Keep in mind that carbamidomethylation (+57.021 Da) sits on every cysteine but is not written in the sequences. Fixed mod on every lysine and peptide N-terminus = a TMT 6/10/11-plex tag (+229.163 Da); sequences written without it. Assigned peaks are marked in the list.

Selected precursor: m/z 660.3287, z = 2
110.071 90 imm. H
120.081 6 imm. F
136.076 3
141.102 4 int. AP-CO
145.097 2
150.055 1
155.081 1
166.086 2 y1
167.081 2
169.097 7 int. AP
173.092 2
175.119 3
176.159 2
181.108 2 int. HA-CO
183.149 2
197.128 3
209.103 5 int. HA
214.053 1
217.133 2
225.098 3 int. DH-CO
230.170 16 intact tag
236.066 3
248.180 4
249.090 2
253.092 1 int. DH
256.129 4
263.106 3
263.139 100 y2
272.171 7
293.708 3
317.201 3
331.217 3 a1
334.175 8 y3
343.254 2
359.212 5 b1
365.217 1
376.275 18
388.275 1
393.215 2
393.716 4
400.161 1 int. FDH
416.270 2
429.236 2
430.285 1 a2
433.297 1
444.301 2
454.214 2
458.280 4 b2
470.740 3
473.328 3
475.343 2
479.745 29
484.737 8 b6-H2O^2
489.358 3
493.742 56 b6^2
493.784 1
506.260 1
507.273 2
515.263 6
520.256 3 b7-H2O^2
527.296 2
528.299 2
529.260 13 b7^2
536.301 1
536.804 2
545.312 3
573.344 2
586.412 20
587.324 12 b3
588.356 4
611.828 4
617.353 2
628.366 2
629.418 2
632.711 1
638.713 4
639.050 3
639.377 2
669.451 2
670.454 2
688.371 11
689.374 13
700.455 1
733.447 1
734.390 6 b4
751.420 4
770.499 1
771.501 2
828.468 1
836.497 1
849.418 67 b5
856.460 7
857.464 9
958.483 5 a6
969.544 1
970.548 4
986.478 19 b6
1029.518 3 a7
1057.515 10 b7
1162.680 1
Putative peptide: EVEFDHAPF - very high
Elemental formula: C59[13C]4H87N12[15N]O18
Calculated monoisotopic mass: 1318.6397 Da
Specificity: one end was not made by the enzyme
Residues whose order the peaks leave open: none

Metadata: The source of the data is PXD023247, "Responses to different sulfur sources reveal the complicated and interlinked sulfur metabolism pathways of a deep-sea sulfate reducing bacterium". Sample species: Oceanidesulfovibrio marinus. Conditions of this sample: run type: fraction series; strain: CS1; material: cells. Digestion enzyme: trypsin. Setup: Q Exactive Plus, HCD.